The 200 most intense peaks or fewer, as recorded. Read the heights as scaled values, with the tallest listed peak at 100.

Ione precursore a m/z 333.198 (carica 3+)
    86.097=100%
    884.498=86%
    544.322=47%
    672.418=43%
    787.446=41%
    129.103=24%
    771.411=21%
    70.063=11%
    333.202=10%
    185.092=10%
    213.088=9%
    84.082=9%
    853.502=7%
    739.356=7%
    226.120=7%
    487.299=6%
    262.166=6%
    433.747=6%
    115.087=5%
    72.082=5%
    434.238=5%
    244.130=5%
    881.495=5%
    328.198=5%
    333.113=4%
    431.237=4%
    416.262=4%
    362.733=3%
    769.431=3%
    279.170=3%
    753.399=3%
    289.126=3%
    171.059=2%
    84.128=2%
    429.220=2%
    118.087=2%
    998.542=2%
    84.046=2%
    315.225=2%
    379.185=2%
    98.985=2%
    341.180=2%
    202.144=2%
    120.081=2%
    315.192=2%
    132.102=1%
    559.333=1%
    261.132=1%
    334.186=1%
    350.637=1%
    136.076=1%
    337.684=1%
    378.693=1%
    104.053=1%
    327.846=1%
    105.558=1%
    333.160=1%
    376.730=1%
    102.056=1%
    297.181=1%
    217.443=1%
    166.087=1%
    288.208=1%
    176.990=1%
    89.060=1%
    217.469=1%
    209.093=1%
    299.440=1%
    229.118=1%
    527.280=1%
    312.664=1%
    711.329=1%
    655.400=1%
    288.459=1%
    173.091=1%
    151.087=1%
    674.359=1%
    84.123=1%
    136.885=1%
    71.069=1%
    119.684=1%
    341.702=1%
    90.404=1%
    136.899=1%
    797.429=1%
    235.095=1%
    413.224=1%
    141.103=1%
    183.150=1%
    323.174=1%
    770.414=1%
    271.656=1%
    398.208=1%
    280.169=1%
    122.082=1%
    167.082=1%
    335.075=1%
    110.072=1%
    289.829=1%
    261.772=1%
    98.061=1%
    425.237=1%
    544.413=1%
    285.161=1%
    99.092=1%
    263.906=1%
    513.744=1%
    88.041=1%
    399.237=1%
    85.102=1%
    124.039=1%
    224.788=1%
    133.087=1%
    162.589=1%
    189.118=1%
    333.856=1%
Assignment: LPDKGAQRL 0.99
PTMs: none | Matched intensity: 67% | Bonds covered: 7 of 8 | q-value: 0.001 | Protein: Pro-interleukin-16 (IL16, Q14005) | Organism: Homo sapiens | Measured neutral mass: 996.572 Da
Annotated peaks: 84.046: imm. Q-17, 84.082: imm. K-17, 86.097: imm. L/I, 88.041: imm. D, 132.102: y1, 183.150: a2, 185.092: int(PD-28), 213.088: int(PD), 244.130: int(DK), 328.198: y6-17^2, 399.237: y3-17, 413.224: int(GAQR), 416.262: y3, 425.237: b8-17^2, 433.747: b8^2, 434.238: y8-17^2, 487.299: y4, 544.322: y5, 672.418: y6, 769.431: y7-18, 770.414: y7-17, 787.446: y7, 884.498: y8

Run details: Organism(s): Homo sapiens. The sample: extract: MHC class I immunoprecipitated peptides. No enzymatic digestion preceded the measurement of these peptides. The instrument was orbitrap.